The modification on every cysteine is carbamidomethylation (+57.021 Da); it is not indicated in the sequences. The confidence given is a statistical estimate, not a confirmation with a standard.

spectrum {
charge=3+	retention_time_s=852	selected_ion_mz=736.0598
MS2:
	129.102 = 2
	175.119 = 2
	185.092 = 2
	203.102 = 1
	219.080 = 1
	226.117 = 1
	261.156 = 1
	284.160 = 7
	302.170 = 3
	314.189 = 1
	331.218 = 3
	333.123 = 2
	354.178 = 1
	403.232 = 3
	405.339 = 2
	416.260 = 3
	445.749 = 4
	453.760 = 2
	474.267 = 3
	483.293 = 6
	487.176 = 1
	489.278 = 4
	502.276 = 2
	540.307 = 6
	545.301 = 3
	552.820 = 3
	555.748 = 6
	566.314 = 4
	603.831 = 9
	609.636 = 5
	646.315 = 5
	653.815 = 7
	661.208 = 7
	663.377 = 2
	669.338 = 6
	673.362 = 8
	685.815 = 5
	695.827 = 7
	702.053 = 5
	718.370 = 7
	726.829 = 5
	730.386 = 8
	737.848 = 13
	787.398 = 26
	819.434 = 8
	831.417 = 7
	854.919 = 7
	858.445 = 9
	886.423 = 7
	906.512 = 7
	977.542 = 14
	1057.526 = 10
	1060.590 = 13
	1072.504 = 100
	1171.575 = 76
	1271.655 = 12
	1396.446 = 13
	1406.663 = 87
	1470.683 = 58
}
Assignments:
261.156 → y3
403.232 → y5
474.267 → y6
545.301 → y7
673.362 → y9
730.386 → y10
787.398 → y11
858.445 → y12
1057.526 → y15
906.512 → b10
453.760 → b10++
977.542 → b11
489.278 → b11++
603.831 → b14++
129.102 → y1-H2O
1060.590 → b12-H2O
566.314 → b13-H2O++
Possible sequences:
1. AVAPRPTAAAATAGAAAGGGAAAAAGGK | 90%
Mods: none
Intensity explained: 20%
Bonds covered: 12 of 27
Protein: RRM domain-containing protein (CHLRE_10g466450v5, A0A2K3DC97)
Protein positions: 508-535
Precursor neutral mass: 2205.158 Da
Residues whose order the peaks leave open: A1-A10, T12-A13, G20-A21, G26-K28

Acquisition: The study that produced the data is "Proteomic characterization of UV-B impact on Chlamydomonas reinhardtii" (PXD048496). The origin of the sample is Chlamydomonas reinhardtii. Recorded for this sample: material: cells, membrane-enriched pellet; treatment: control (UV-B blocked); time: 16 h; medium: High Salt Medium. The protease used was trypsin. The peptides were measured on Q Exactive HF.